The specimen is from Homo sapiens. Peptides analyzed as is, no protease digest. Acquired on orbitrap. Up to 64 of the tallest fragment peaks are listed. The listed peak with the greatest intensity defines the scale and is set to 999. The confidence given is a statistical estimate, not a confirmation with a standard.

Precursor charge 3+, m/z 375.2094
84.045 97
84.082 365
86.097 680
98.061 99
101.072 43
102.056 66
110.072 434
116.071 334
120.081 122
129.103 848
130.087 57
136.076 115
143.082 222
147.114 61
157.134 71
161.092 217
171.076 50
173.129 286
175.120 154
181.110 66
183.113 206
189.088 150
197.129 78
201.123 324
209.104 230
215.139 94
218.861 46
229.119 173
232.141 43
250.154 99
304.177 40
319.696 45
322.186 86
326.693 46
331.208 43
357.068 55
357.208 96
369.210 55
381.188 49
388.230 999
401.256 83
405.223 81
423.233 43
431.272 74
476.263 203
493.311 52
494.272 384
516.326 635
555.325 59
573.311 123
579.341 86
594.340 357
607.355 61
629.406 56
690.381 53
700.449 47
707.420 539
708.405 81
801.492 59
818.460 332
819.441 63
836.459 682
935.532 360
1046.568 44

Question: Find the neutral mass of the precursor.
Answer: That works out to 1122.606 Da: (m/z − 1.00728) × 3.

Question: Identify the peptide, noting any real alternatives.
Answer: STVEIYRQK
Estimated probability: 0.99

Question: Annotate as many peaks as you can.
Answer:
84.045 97 Imm-E-H2O
84.082 365 Imm-K-NH3
86.097 680 Imm-L/I
98.061 99 unknown
101.072 43 Imm-Q
102.056 66 Imm-E
110.072 434 unknown
116.071 334 unknown
120.081 122 unknown
129.103 848 y_1-H2O
130.087 57 y_1-NH3
136.076 115 Imm-Y
143.082 222 unknown
147.114 61 y_1
157.134 71 unknown
161.092 217 a_2
171.076 50 b_2-H2O
173.129 286 unknown
175.120 154 unknown
181.110 66 unknown
183.113 206 unknown
189.088 150 b_2
197.129 78 unknown
201.123 324 unknown
209.104 230 unknown
215.139 94 unknown
218.861 46 unknown
229.119 173 unknown
232.141 43 unknown
250.154 99 unknown
304.177 40 unknown
319.696 45 unknown
322.186 86 unknown
326.693 46 unknown
331.208 43 unknown
357.068 55 unknown
357.208 96 unknown
369.210 55 prec-H2O+++
381.188 49 unknown
388.230 999 unknown
401.256 83 unknown
405.223 81 unknown
423.233 43 unknown
431.272 74 y_3
476.263 203 unknown
493.311 52 unknown
494.272 384 unknown
516.326 635 unknown
555.325 59 unknown
573.311 123 unknown
579.341 86 unknown
594.340 357 y_4
607.355 61 unknown
629.406 56 unknown
690.381 53 unknown
700.449 47 unknown
707.420 539 y_5
708.405 81 unknown
801.492 59 unknown
818.460 332 y_6-H2O
819.441 63 y_6-NH3
836.459 682 y_6
935.532 360 y_7
1046.568 44 unknown